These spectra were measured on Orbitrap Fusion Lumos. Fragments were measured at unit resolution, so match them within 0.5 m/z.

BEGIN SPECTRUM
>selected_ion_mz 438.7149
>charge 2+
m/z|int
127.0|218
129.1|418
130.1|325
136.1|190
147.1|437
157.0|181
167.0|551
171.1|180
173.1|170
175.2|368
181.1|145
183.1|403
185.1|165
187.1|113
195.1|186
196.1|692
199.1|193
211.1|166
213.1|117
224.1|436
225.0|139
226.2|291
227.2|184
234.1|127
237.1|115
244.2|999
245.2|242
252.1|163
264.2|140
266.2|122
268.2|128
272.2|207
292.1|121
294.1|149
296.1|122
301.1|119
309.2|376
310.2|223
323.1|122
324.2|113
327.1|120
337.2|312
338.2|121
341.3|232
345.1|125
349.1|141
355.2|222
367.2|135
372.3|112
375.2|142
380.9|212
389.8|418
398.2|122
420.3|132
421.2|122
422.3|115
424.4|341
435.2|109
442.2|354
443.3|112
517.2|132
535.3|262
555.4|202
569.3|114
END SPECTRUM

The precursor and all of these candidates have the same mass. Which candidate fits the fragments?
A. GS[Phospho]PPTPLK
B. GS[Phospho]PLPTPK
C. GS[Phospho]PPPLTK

Answer: B

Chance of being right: 0.99
What each peak is:
127.0,b(2)-H3PO4
129.1,y(1)-H2O
147.1,y(1)
224.1,b(3)-H3PO4
226.2,y(2)-H2O
244.2,y(2)
294.1,a(3)
337.2,b(4)-H3PO4
345.1,y(3)
389.8,precursor-H3PO4 2+
435.2,b(4)
442.2,y(4)
443.3,y(4) 13C
535.3,b(6)-H3PO4
555.4,y(5)